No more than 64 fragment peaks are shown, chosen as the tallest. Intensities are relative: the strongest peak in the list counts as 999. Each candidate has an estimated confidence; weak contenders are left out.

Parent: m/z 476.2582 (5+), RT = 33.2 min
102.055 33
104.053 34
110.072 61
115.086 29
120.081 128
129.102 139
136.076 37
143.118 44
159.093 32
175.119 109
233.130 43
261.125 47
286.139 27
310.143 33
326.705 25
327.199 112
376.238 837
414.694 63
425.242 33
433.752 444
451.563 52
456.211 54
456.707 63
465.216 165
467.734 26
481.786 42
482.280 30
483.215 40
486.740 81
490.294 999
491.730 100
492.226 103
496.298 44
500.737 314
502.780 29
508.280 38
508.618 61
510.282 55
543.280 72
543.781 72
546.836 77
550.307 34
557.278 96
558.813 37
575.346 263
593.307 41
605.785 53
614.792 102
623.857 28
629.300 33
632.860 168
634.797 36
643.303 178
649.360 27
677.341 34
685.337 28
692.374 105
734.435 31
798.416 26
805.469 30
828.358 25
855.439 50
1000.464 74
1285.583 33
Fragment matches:
mz,ion
110.07,immonium H
120.08,immonium F
159.09,immonium W
175.12,y1
286.14,int. IDG
326.71,y5++
327.20,y8+++
376.24,y6++
414.69,b6++
425.24,y7-NH3++
433.75,y7++
456.21,b7-H2O++
456.71,b7-NH3++
465.22,b7++
481.79,y8-NH3++
490.29,y8++
491.73,b8-H2O++
492.23,b8-NH3++
496.30,y4
500.74,b8++
546.84,y9++
557.28,b9++
575.35,y10++
605.79,b10-H2O++
614.79,b10++
623.86,y11-H2O++
632.86,y11++
643.30,b11++
734.44,y6-NH3
1000.46,b8
Possible sequences:
  KWNFHDTAIDGILDVRHAIR (firm)
PTMs: none | Elemental formula: C107H165N33O29 | Precursor error: +4.0 ppm | Cleavages seen: 12 of 19 | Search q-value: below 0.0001 | From protein: site-specific DNA-methyltransferase (cytosine-N(4)-specific) (Amuc_0325, B2UMV9) | Organism: Akkermansia muciniphila

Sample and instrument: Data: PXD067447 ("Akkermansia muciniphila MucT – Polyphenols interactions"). Taxonomy: Akkermansia muciniphila ATCC BAA-835. Sample details: strain: MucT (ATCC BAA-835); material: cells; medium: basal medium; treatment: vehicle control; time: 21 h. Digestion protease: trypsin. Spectra were recorded on Orbitrap Exploris 480 using HCD fragmentation.